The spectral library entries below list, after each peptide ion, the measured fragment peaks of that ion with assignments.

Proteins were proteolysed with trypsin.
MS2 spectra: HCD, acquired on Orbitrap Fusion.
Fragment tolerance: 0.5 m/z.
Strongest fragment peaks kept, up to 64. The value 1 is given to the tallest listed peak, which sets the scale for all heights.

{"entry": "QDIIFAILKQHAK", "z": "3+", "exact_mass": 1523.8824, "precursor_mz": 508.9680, "mzs": [120.19,129.12,130.10,147.06,159.01,175.13,201.13,218.24,219.21,226.12,227.11,244.10,305.99,319.11,332.31,339.26,355.19,363.25,409.36,453.21,454.57,455.39,477.67,483.27,503.18,528.46,549.07,584.97,599.30,611.32,640.39,644.45,658.27,670.36,680.37,700.35,723.58,724.40,725.45,757.34,784.52,817.30,818.35,827.33,830.38,837.39,838.39,905.37,908.45,909.48,915.38,916.40,917.42,1014.46,1015.44,1016.38,1044.43,1055.57,1056.54,1100.55,1114.42,1115.50,1161.62,1279.62], "intensities": [0.378,0.808,1.000,0.589,0.270,0.492,0.228,0.348,0.237,0.205,0.297,0.243,0.172,0.181,0.223,0.203,0.172,0.184,0.220,0.383,0.408,0.228,0.429,0.184,0.809,0.913,0.270,0.697,0.280,0.488,0.254,0.245,0.300,0.349,0.305,0.146,0.156,0.432,0.232,0.155,0.159,0.298,0.148,0.087,0.113,0.157,0.119,0.128,0.186,0.134,0.116,0.132,0.109,0.058,0.064,0.048,0.048,0.129,0.085,0.024,0.039,0.044,0.024,0.027], "assignment": ["Imm-F","y1-H2O","","y1","","","y2-NH3","y2","","b2-H2O","","b2","","","","","y3","","","b4-NH3","y8(2+)","","","y4","precursor-H2O(3+)","y9(2+)","","y10(2+)","b5-H2O","y5","","","","b6-H2O","","","","y6","y6+i","","","","","","","y7","","","y8","y8+i","","","","","","","","y9","y9+i","","","","",""]}
Estimated confidence: 99%

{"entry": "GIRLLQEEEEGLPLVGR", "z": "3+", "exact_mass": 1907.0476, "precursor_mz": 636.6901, "mzs": [129.13,129.99,136.05,175.12,183.22,187.09,215.15,232.06,241.05,259.12,271.18,284.32,327.15,331.18,370.15,383.22,392.89,399.14,405.54,412.39,440.28,444.11,453.17,495.74,525.33,541.27,542.34,552.30,553.28,572.85,628.08,652.35,654.42,667.43,681.31,711.32,712.46,714.53,760.37,780.98,792.37,810.34,814.43,815.36,823.45,840.43,897.45,927.48,928.41,939.53,969.54,970.49,997.48,1031.64,1045.61,1068.49,1069.39,1226.55,1239.74,1254.52,1255.52,1339.73,1367.63,1368.63], "intensities": [0.241,0.098,0.207,0.122,0.090,0.113,0.108,0.097,0.121,0.096,0.278,0.103,0.117,0.135,0.061,0.060,0.049,0.091,0.061,0.054,0.053,0.116,0.048,0.045,0.078,1.000,0.302,0.072,0.157,0.063,0.117,0.107,0.101,0.078,0.201,0.298,0.146,0.077,0.075,0.067,0.107,0.167,0.093,0.139,0.092,0.159,0.096,0.088,0.067,0.152,0.135,0.073,0.052,0.038,0.045,0.096,0.061,0.036,0.037,0.230,0.103,0.049,0.090,0.070], "assignment": ["","","","y1","","","","y2","","","y5(2+)","","b3","y3","","","","","","","b4","y4","","","a5","y5","y5+i","","b5","","b11(2+)","","y6","","b6","y7","y7+i","","","","b7-H2O","b7","","","","y8","","","","b8","y9","y9+i","","","","b9","b9+i","","","b11","b11+i","","b12","b12+i"]}
Estimated confidence: 99%